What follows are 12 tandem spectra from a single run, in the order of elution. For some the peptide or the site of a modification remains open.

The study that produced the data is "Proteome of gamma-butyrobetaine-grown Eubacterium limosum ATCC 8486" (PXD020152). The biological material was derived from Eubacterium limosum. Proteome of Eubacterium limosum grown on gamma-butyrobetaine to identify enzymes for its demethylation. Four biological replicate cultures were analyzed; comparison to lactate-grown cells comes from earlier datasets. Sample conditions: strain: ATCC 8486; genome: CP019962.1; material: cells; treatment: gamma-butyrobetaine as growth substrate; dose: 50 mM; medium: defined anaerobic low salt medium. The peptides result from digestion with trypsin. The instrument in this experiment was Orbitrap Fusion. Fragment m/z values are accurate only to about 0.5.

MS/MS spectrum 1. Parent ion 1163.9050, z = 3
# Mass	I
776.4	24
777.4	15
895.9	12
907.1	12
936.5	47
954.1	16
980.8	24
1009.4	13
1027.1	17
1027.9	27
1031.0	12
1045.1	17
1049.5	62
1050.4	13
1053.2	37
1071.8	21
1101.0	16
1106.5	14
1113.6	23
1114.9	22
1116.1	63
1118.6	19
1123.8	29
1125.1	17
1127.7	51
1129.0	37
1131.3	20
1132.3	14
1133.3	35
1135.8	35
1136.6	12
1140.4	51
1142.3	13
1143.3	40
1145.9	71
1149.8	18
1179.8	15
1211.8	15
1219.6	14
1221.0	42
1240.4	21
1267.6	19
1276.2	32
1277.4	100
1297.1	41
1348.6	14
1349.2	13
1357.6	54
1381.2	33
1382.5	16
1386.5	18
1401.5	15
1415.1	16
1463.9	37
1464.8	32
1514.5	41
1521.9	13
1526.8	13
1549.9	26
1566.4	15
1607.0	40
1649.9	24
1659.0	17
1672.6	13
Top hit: SGILETSFREETETDLFGEQAVLC(+57.02)GGVTALMK via the M+1 peak
ID confidence: 0.80
Close rivals: SGILETSFREETETDLFGEQ(+0.98)AVLC(+57.02)GGVTALMK, probability 0.10
Ion assignments for the leading candidate:
776.4: y8
777.4: y8 isotope
895.9: b16-H2O^2+
936.5: y9
1049.5: y10
1050.4: y10 isotope
1071.8: b19^2+
1135.8: b20^2+
1211.8: b22-H2O^2+
1219.6: y12
1221.0: b22^2+
1277.4: b23^2+
1357.6: b24^2+
1401.5: y25^2+
1463.9: b27^2+
1514.5: b28^2+
1549.9: b29^2+

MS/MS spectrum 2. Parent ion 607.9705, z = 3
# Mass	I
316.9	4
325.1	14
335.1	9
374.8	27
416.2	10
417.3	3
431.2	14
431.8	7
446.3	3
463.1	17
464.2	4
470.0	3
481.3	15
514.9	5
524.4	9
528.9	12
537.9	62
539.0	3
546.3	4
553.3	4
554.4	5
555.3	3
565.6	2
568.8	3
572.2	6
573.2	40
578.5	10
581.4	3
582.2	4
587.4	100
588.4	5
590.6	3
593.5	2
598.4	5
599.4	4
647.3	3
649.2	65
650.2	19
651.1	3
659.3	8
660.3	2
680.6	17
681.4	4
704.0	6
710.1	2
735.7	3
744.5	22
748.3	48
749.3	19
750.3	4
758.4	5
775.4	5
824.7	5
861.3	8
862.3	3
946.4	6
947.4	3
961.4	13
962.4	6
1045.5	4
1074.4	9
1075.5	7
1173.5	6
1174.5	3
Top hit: KTGEPVYN(+0.98)AIVWQC(+57.02)R
ID confidence: 0.95
Ion assignments:
325.1: y4^2+
335.1: y2
374.8: y5^2+
416.2: b4
417.3: b4 isotope
431.2: y6^2+
463.1: y3
464.2: y3 isotope
481.3: b9^2+
524.4: y8^2+
528.9: b10-H2O^2+
537.9: b10^2+
578.5: b11-H2O^2+
587.4: b11^2+
649.2: y4
650.2: y4 isotope
680.6: b12^2+
704.0: y11^2+
744.5: b13^2+
748.3: y5
749.3: y5 isotope
775.4: b7
861.3: y6
862.3: y6 isotope
961.4: b9
962.4: b9 isotope
1074.4: b10
1075.5: b10 isotope
1173.5: b11
1174.5: b11 isotope

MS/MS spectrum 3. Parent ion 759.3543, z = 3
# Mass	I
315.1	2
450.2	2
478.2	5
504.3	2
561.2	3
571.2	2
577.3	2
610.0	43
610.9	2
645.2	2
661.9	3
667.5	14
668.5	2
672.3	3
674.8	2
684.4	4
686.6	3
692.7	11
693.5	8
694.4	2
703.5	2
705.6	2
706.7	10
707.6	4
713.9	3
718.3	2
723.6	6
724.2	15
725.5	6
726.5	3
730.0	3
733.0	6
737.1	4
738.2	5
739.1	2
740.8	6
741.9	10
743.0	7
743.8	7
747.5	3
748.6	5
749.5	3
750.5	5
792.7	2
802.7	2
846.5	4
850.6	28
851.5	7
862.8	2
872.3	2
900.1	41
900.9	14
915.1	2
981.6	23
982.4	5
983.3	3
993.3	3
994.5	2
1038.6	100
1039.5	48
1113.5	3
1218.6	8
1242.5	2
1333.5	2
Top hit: SINYVDVYN(+0.98)AYGSDQPADKR
ID confidence: 0.70
Close rivals: SINYVDVYNAYGSDQ(+0.98)PADKR, probability 0.10
Ion assignments for the leading candidate:
315.1: b3
478.2: b4
577.3: b5
661.9: y12^2+
692.7: y18^3+
724.2: b13^2+
850.6: y15^2+
900.1: y16^2+
981.6: y17^2+
1038.6: y18^2+

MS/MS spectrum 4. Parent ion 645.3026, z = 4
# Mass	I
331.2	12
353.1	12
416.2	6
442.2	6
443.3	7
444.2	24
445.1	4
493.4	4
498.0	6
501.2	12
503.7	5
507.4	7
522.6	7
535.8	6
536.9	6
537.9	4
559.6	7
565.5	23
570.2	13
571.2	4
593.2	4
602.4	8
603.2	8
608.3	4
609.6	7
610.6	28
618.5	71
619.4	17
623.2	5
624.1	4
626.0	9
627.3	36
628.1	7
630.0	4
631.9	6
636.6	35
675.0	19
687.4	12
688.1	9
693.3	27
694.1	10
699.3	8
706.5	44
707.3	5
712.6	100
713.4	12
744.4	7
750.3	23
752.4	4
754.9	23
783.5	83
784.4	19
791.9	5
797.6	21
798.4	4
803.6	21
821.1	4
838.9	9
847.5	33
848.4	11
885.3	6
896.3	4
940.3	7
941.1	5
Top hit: VAC(+57.02)IGPTGEQGC(+57.02)LYSAIMN(+0.98)DKHR
ID confidence: 0.85
Ion assignments:
331.2: b3
444.2: b4
445.1: b4 isotope
501.2: b5
565.5: y14^3+
618.5: y10^2+
627.3: y16^3+
675.0: y11^2+
699.3: b7
712.6: y19^3+
750.3: y20^3+
754.9: y12^2+
783.5: y13^2+
797.6: b15^2+
803.6: y21^3+
847.5: y14^2+
885.3: b9

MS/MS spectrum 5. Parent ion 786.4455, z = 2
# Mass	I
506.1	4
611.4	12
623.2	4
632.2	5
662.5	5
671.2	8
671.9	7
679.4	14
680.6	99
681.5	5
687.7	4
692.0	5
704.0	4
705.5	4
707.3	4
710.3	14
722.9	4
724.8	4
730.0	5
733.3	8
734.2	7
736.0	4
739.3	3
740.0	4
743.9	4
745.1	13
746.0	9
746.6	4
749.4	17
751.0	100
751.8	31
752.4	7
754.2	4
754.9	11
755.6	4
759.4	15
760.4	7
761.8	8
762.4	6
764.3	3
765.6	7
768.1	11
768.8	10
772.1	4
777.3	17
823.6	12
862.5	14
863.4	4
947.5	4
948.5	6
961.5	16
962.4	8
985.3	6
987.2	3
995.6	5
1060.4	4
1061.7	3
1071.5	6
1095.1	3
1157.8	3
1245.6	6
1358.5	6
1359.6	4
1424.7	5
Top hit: VIPTTVVIN(+0.98)GALM(+15.99)AR
ID confidence: 0.95
Ion assignments:
506.1: y4
611.4: b6
680.6: y13^2+
710.3: b7
749.4: y7
777.3: p-H2O^2+
823.6: b8
862.5: y8
863.4: y8 isotope
961.5: y9
962.4: y9 isotope
995.6: b10
1245.6: y12-NH3

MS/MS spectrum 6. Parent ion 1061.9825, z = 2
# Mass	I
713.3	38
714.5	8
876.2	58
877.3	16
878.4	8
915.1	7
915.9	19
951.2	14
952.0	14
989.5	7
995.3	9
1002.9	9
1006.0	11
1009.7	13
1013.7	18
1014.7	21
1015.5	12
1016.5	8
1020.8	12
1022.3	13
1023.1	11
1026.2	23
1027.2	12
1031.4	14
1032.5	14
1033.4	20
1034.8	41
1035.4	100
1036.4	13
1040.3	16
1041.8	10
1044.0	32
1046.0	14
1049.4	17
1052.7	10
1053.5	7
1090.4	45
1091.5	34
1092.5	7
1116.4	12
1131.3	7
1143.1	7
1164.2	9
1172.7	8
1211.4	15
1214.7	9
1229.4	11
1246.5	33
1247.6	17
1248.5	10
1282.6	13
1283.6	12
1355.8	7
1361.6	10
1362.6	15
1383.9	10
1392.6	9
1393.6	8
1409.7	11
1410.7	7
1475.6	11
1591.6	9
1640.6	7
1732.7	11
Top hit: LFEAADNDGVTLYC(+57.02)ASGYR via the M+1 peak
ID confidence: 0.60
Close rivals: LFEAADN(+0.98)DGVTLYC(+57.02)ASGYR, probability 0.40
Ion assignments for the leading candidate:
713.3: y6
876.2: y7 or b8
989.5: y8
1052.7: p-H2O^2+
1090.4: y9
1091.5: y9 isotope
1116.4: b11-NH3
1229.4: b12-NH3 or y11-NH3
1246.5: y11
1247.6: y11 isotope
1361.6: y12
1392.6: b13-NH3
1393.6: b13-NH3 isotope
1409.7: b13
1410.7: b13 isotope
1475.6: y13
1640.6: b15
1732.7: y16

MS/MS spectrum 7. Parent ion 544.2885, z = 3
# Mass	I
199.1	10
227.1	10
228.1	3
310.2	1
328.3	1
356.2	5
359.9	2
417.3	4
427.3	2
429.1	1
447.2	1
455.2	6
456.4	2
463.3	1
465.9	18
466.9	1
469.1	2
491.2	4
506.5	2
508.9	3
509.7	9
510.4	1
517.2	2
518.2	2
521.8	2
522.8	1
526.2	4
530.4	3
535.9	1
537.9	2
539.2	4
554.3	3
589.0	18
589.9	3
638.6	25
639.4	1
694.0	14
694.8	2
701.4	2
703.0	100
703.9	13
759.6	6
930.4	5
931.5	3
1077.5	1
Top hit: LLEVVFPN(+0.98)GEHTFK
ID confidence: 0.90
Ion assignments:
199.1: a2
227.1: b2
356.2: b3
417.3: y7^2+
455.2: b4
456.4: b4 isotope
465.9: y8^2+
506.5: y13^3+
530.4: y9-H2O^2+
539.2: y9^2+
554.3: b5
589.0: y10^2+
638.6: y11^2+
694.0: y12-H2O^2+
701.4: b6
703.0: y12^2+
759.6: y13^2+
930.4: y8
931.5: y8 isotope
1077.5: y9

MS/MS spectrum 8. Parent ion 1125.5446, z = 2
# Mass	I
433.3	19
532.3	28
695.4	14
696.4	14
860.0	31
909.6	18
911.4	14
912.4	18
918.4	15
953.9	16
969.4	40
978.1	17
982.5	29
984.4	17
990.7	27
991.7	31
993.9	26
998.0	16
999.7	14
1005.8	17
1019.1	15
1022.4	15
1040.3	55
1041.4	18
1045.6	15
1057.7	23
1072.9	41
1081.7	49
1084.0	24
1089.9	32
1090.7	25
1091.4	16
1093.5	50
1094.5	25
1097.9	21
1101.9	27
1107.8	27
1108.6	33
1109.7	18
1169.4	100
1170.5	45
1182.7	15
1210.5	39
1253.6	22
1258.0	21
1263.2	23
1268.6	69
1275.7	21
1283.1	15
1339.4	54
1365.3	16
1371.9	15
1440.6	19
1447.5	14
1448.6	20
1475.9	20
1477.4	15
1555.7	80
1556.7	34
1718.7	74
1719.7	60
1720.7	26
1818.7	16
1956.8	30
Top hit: AVVYVYN(+0.98)TAVEAGSETSDVFK
ID confidence: 0.99
Ion assignments:
433.3: b4
532.3: b5
695.4: b6
860.0: y16^2+
909.6: y17^2+
911.4: b8
912.4: y8
969.4: y9
982.5: b9
1022.4: y10-H2O
1040.3: y10
1041.4: y10 isotope
1089.9: y20^2+
1169.4: y11
1170.5: y11 isotope
1210.5: b11
1253.6: a12
1268.6: y12
1339.4: y13
1440.6: y14
1555.7: y15
1556.7: y15 isotope
1718.7: y16
1719.7: y16 isotope
1956.8: b19

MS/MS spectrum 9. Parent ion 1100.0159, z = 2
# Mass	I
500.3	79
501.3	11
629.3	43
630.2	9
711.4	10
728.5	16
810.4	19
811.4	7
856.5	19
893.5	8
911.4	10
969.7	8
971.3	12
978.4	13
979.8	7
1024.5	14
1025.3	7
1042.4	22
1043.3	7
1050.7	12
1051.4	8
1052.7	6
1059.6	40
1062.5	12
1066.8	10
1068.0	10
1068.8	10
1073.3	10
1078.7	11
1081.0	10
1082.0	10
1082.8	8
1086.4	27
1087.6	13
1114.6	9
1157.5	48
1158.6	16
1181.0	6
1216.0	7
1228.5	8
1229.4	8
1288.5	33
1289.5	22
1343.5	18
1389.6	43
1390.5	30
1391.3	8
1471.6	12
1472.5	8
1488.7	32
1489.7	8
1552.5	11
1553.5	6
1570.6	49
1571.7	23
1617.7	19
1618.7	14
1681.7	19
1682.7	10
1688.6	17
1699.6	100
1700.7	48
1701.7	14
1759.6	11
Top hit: N(+0.98)GAPVAAEVTMADDQVEPDLR
ID confidence: 0.95
Ion assignments:
500.3: y4
501.3: y4 isotope
629.3: y5
630.2: y5 isotope
711.4: b8 or y6-NH3
728.5: y6
810.4: b9
811.4: b9 isotope
856.5: y7
893.5: b10-H2O
911.4: b10
971.3: y8
978.4: y18^2+
1024.5: b11-H2O
1025.3: b11-H2O isotope
1042.4: b11
1043.3: b11 isotope
1086.4: y9
1087.6: y9 isotope
1157.5: y10
1158.6: y10 isotope
1228.5: b13
1288.5: y11
1289.5: y11 isotope
1343.5: b14
1389.6: y12
1390.5: y12 isotope
1471.6: b15
1472.5: b15 isotope
1488.7: y13
1489.7: y13 isotope
1570.6: b16
1571.7: b16 isotope
1617.7: y14
1618.7: y14 isotope
1681.7: b17-H2O
1688.6: y15
1699.6: b17
1700.7: b17 isotope

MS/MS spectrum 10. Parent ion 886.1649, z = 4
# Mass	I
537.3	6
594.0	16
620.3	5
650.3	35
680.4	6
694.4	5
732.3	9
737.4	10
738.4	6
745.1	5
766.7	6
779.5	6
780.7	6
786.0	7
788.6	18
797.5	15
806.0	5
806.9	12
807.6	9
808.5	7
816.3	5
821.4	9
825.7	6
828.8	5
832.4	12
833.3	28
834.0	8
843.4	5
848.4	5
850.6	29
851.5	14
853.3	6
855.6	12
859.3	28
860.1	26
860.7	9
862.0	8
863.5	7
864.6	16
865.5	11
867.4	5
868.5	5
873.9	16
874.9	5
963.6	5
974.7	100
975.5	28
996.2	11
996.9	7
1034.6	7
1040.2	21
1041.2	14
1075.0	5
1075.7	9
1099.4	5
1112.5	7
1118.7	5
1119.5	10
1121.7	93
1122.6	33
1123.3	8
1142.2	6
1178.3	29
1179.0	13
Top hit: DAMSSKPGANNLIYMPYLTGEQSPHFDLQC(+57.02)R via the M+1 peak
ID confidence: 0.90
Ion assignments:
594.0: b12^2+
620.3: b6
650.3: y16^3+ or b13^2+
737.4: y12^2+
797.5: b15^2+
821.4: y6-NH3
974.7: y16^2+ or y25^3+
1034.6: b19^2+
1040.2: y17^2+
1121.7: y18^2+
1178.3: y19^2+

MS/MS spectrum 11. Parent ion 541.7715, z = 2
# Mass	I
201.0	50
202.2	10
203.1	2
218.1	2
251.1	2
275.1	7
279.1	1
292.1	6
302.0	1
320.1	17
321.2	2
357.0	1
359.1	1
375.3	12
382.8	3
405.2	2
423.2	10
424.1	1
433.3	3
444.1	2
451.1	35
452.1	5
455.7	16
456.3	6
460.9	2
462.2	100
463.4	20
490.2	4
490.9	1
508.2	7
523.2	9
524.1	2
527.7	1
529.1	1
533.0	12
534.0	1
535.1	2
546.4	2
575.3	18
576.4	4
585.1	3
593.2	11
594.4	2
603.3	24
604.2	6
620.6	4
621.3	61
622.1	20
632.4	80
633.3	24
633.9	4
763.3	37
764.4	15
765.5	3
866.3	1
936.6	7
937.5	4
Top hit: N(+0.98)GFMGIPFAK
ID confidence: 0.98
Ion assignments:
218.1: y2
292.1: a3
320.1: b3
423.2: a4
451.1: b4
452.1: b4 isotope
455.7: y8^2+
462.2: y4
463.4: y4 isotope
490.2: b5-H2O
508.2: b5
533.0: p-H2O^2+
575.3: y5
576.4: y5 isotope
593.2: a6
603.3: b6-H2O
621.3: b6
622.1: b6 isotope
632.4: y6
633.3: y6 isotope
763.3: y7
764.4: y7 isotope

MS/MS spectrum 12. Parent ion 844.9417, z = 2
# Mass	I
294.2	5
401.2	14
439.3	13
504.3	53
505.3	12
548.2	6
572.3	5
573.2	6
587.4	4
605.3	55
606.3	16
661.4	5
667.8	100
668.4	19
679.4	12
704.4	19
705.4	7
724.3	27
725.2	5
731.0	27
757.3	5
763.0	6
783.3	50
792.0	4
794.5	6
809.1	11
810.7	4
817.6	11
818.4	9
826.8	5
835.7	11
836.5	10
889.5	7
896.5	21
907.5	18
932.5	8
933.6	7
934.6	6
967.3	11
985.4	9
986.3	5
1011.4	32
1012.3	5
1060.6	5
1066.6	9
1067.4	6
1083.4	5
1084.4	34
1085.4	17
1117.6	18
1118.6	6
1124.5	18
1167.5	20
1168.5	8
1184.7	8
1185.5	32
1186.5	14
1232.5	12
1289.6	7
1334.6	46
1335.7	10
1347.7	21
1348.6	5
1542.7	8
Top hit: N(+0.98)LLDDGQDIVTPLFK
ID confidence: 0.98
Ion assignments:
294.2: y2
439.3: b4-H2O
504.3: y4
505.3: y4 isotope
572.3: b5
587.4: y5-H2O
605.3: y5
606.3: y5 isotope
704.4: y6
705.4: y6 isotope
731.0: y13^2+
757.3: b7
817.6: y7
932.5: y8
967.3: b9-H2O
985.4: b9
986.3: b9 isotope
1060.6: y9
1066.6: b10-H2O
1084.4: b10
1085.4: b10 isotope
1117.6: y10
1118.6: y10 isotope
1167.5: b11-H2O
1185.5: b11
1186.5: b11 isotope
1232.5: y11
1347.7: y12
1348.6: y12 isotope
1542.7: b14